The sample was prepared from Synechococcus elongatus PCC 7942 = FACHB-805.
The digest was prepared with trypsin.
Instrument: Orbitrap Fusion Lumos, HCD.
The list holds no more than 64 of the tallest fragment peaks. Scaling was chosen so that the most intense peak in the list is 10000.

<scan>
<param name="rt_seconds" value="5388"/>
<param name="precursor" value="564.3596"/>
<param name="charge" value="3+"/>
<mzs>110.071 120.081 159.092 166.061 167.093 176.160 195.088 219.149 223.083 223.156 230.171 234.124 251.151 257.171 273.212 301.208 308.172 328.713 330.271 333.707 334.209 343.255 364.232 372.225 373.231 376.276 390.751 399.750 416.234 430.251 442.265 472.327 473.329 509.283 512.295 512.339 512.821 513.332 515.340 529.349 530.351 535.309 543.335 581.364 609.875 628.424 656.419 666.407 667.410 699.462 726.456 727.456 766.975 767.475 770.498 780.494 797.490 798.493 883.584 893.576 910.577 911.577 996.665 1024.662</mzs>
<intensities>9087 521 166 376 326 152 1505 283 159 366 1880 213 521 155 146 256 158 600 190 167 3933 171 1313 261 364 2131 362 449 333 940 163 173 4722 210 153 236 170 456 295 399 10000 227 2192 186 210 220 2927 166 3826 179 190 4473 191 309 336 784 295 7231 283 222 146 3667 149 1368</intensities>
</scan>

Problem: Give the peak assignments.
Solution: 376.276: y1 +K[TMT6plex], 473.329: y2 +P, 530.351: y3 +G, 667.410: y4 +H, 334.209: y4²⁺, 780.494: y5 +L, 390.751: y5²⁺, 893.576: y6 +L, 301.208: b1 +[TMT6plex]-A, 430.251: b2 +E, 543.335: b3 +L, 656.419: b4 +L, 727.456: b5 +A, 798.493: b6 +A, 911.577: b7 +L, 1024.662: b8 +L, 581.364: b9²⁺ +H, 609.875: b10²⁺ +G, 512.339: y3-H2O, 273.212: a1, 515.340: a3, 628.424: a4, 699.462: a5, 770.498: a6, 883.584: a7, 996.665: a8, 167.093: int. HG-CO, 195.088: int. HG, 223.156: int. LH-CO, 251.151: int. LH, 308.172: int. LHG, 364.232: int. LLH, 110.071: immonium H, 230.171: tag ion

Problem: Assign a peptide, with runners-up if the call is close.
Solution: [TMT6plex]-AELLAALLHGPK[TMT6plex]
Estimated probability: 99%

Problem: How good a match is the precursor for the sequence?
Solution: +1.3 ppm, based on a calculated m/z of 564.3589.

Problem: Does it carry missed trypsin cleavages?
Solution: Zero.

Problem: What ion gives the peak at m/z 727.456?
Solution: The annotation at m/z 727.456 is b5, which stands for the first 5 residues (AELLA), charge 1+.